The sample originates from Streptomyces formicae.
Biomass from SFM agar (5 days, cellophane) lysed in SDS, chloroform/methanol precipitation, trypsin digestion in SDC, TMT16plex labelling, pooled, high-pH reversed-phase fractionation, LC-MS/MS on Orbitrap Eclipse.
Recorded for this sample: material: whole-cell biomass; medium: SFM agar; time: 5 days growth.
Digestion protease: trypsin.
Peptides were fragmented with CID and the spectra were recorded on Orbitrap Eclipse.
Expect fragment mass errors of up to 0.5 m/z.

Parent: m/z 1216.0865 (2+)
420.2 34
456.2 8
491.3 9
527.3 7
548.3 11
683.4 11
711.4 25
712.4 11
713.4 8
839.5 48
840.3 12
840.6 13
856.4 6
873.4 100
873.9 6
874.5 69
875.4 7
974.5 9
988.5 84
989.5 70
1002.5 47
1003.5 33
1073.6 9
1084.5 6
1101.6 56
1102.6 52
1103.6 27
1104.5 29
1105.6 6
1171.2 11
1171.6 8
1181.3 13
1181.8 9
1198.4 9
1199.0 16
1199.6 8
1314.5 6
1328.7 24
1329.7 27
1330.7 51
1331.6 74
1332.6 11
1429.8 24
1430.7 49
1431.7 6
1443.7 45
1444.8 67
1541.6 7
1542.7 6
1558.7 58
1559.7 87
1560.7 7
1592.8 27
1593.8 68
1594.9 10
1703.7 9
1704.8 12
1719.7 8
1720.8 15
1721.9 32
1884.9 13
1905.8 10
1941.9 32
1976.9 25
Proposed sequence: (tmtpro)-DAGYQYVNLDDC(cam)WALPAR, 0.99
Mods: a TMTpro tag on the N-terminus and carbamidomethylation on C12
Formula: C102[13C]7H160N26[15N]2O33S
Mass error: -0.6 ppm
Intensity explained: 46%
Backbone bonds with an ion: 13 of 17
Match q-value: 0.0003
Protein's organism: Streptomyces formicae
Measured neutral mass: 2430.158 Da
Fragment ions: y4 (456.2) | y5 (527.3) | y6 (713.4) | y7 (873.4) | y8 (988.5) | y11 (1330.7) | y12 (1429.8) | y13 (1592.8) | y14 (1720.8) | b1 (420.2) | b2 (491.3) | b3 (548.3) | b4 (711.4) | b5 (839.5) | b6 (1002.5) | b7 (1101.6) | b9 (1328.7) | b10 (1443.7) | b11 (1558.7) | y7-17 (856.4) | y14-17 (1703.7) | b7-17 (1084.5) | b11-17 (1541.6) | a4 (683.4) | a6 (974.5) | a7 (1073.6) | b4 isotope (712.4) | b6 isotope (1003.5) | b11-17 isotope (1542.7)